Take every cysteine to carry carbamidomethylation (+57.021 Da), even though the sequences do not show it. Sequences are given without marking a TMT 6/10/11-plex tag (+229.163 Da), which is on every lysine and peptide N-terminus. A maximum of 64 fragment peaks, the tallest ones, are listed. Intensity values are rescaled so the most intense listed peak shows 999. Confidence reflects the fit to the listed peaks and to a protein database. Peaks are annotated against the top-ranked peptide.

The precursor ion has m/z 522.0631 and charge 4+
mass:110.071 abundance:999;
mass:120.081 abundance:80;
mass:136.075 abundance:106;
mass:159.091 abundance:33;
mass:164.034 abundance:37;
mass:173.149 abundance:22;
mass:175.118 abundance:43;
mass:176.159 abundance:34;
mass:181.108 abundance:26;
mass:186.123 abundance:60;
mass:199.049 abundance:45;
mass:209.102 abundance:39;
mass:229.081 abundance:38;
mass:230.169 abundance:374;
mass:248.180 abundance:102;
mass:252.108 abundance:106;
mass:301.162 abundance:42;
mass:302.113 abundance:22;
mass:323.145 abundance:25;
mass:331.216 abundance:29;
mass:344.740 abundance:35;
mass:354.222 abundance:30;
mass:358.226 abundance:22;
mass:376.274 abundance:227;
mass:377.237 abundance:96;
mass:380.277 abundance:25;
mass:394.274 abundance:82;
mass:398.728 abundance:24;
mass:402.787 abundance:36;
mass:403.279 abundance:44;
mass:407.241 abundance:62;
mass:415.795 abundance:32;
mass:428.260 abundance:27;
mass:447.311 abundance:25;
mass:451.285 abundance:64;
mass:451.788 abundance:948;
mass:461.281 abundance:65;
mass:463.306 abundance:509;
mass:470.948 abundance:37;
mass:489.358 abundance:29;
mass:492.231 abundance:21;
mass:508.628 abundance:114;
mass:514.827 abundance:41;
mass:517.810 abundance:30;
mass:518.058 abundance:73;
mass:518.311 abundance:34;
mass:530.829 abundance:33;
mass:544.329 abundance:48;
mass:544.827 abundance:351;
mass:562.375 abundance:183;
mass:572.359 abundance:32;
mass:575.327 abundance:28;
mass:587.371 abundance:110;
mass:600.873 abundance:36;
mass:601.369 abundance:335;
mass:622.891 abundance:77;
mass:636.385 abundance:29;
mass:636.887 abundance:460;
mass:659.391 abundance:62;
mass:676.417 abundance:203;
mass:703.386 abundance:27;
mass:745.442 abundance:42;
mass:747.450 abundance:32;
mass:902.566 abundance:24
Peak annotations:
110.071 imm(H)
159.091 imm(W)
181.108 internal AH-CO
209.102 internal AH
230.169 tag ion
252.108 internal HN
302.113 internal N[+0.9840]W
323.145 internal AHN
331.216 b1
344.740 b2 2+
376.274 y1
394.274 b3 2+
398.728 y5-NH3 2+
407.241 y5 2+
451.788 b4 2+
463.306 y2
508.628 b9 3+
517.810 precursor-NH3 4+
518.058 precursor-NH3 4+ 13C
518.311 precursor-NH3 4+ 13C2
544.827 b5 2+
562.375 y3
572.359 internal KVN[+0.9840]
601.369 b6 2+
636.887 b7 2+
659.391 y4-NH3
676.417 y4
902.566 b4
Best match: TKVN[+0.9840]WLAHNVSK, probability 0.99
Mods: deamidation on N4 | Chemical formula: C87[13C]12H160N21[15N]3O24 | Calculated monoisotopic mass: 2084.2351 Da | Explained intensity: 77% | Bonds covered: 11 of 11 | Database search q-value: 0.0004

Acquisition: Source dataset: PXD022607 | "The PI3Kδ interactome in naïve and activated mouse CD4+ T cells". Sample from Mus musculus. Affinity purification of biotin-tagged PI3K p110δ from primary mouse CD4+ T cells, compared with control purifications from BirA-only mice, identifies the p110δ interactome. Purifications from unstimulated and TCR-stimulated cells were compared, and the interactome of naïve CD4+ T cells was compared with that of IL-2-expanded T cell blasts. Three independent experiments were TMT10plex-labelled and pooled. Sample conditions: material: CD4+ T cell blasts; extract: streptavidin affinity purification; mixed: p110δ-AviTag vs control pull-down, unstimulated vs TCR-stimulated. enzyme=trypsin. The measurements used Q Exactive Plus as the mass spectrometer and HCD for fragmentation.